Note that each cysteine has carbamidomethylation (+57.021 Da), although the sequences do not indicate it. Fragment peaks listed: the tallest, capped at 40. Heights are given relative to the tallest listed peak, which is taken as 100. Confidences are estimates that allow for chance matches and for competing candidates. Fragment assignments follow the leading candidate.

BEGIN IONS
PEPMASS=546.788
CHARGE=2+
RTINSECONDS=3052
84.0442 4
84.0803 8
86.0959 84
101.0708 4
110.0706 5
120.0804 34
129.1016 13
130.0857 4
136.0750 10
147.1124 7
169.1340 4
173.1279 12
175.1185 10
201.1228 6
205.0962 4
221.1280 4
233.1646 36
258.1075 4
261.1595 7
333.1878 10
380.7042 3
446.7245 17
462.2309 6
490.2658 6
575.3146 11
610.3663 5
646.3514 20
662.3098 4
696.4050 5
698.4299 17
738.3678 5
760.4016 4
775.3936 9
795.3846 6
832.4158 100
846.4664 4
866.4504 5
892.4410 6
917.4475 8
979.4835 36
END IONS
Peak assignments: E-H2O immonium = 84.04 | L/I immonium = 86.10 | F immonium = 120.08 | y1 = 175.12 | internal FG = 205.10 | a2 = 233.16 | internal GEA = 258.11 | b2 = 261.16 | y3 = 333.19 | y4 = 462.23 | y5 = 575.31 | y6 = 646.35 | y7 = 775.39 | y8 = 832.42 | y9 = 979.48
Putative peptide: IFGEALEGTR [0.99]
PTMs: none
Calculated mass: 1091.5611 Da
Share of listed intensity explained: 68%
Bonds covered: 8 of 9
Source protein: Uncharacterized protein (TGME49_267650, S8EYV4)
Position in protein: 970-979
Species: Toxoplasma gondii
Measured neutral mass: 1091.561 Da

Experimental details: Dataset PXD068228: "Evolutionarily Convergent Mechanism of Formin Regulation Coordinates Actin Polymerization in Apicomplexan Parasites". Sample from Toxoplasma gondii ME49. Conditions of this sample: strain: ME49; extract: in-gel tryptic digest. Digested with trypsin. Measurements were performed with Orbitrap Eclipse as the instrument.